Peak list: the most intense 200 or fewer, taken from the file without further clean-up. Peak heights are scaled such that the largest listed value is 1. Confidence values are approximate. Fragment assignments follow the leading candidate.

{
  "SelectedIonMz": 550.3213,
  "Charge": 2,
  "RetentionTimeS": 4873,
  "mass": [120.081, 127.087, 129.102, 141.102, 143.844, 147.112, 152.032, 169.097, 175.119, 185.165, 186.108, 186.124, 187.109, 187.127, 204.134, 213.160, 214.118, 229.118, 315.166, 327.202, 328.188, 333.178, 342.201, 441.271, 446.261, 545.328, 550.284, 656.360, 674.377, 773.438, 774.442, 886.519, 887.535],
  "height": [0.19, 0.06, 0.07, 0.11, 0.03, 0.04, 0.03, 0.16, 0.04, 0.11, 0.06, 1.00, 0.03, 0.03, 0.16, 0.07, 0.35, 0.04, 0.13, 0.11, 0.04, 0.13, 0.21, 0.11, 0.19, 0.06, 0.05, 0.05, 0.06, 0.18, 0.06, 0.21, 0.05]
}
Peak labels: y1 +K (147.11), y2 +G (204.13), y3 +E (333.18), y4 +L (446.26), y5 +V (545.33), y6 +E (674.38), y7 +V (773.44), y8 +L (886.52), b2 +NV (214.12), b3 +L (327.20), y1-H2O (129.10), y2-NH3 (187.11), y3-H2O (315.17), y6-H2O (656.36), a2 (186.12), internal-VL-CO (185.17), internal-VL (213.16), internal-VE (229.12), internal-VEV (328.19), internal-LVE (342.20), internal-VLVE (441.27), a2 13C (187.13), y7 13C (774.44)
Peptide candidates:
#1 NVLVEVLEGK	0.99
Modified residues: none | Calculated mass: 1098.6285 Da | Mass error: -0.4 ppm | Share of listed intensity explained: 81% | Taxon: Solanum lycopersicum | Precursor neutral mass: 1098.628 Da

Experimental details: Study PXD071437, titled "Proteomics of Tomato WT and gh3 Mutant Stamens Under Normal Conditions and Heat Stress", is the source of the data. Source species: Solanum lycopersicum. Experimental condition: strain: Micro-Tom; material: stamens from 10 mm floral buds. Digestion of the proteins employed trypsin. MS instrument: Q Exactive.